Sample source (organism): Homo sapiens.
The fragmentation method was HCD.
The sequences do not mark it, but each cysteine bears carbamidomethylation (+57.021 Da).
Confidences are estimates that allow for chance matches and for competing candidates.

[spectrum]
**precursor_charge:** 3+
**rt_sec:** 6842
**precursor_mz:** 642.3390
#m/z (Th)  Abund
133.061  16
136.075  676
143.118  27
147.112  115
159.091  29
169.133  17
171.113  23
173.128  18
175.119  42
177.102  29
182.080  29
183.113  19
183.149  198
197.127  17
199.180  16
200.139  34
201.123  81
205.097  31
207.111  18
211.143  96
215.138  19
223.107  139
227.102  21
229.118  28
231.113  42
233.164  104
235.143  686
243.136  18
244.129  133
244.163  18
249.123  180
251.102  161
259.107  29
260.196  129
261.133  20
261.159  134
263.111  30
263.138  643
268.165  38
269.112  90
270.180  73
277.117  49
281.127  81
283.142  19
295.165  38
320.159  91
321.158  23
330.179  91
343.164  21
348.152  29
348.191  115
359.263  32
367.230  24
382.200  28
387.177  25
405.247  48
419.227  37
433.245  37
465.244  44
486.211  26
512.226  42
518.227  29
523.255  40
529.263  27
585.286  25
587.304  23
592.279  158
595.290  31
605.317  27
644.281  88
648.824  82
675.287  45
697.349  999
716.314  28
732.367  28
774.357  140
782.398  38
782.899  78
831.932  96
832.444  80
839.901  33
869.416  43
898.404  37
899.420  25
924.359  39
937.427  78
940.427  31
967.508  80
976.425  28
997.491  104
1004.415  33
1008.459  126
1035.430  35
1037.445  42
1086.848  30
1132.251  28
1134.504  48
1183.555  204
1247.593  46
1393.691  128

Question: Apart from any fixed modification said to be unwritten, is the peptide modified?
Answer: None.

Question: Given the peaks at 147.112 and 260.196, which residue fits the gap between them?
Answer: The residue matching the gap of 113.084 is leucine or isoleucine (L/I), residue mass 113.084.

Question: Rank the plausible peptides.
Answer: VYVGIPIGEGAHDEEVLK
Estimated probability: 0.99

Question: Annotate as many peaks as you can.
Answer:
| m/z | ion |
|---|---|
| 697.349 | y13++ |
| 235.143 | a2+ |
| 136.075 | immonium Y |
| 263.138 | b2+ |
| 1183.555 | y11+ |
| 183.149 | internal-IP-CO |
| 592.279 | y11++ |
| 260.196 | y2+ |
| 1393.691 | y13+ |
| 147.112 | y1+ |
| 997.491 | y9+ |
| 831.932 | y16++ |
| 211.143 | internal-IP |
| 320.159 | internal-YVG |
| 648.824 | y12++ |
| 201.123 | internal-EV-CO |
| 270.180 | internal-VGI |
| 782.398 | y15++ |
| 268.165 | internal-GIP |
| 419.227 | b4+ |
| 433.245 | internal-YVGI |
| 359.263 | y3+ |
| 229.118 | internal-EV |
| 143.118 | internal-GI-CO |
| 367.230 | internal-VGIP |
| 171.113 | internal-GI |

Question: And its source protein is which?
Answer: Lysine-specific demethylase 3B (KDM3B, Q7LBC6), residues 1571 to 1588.

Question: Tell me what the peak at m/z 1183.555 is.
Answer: m/z 1183.555 represents y11+, namely the last 11 residues (GEGAHDEEVLK), charge 1+.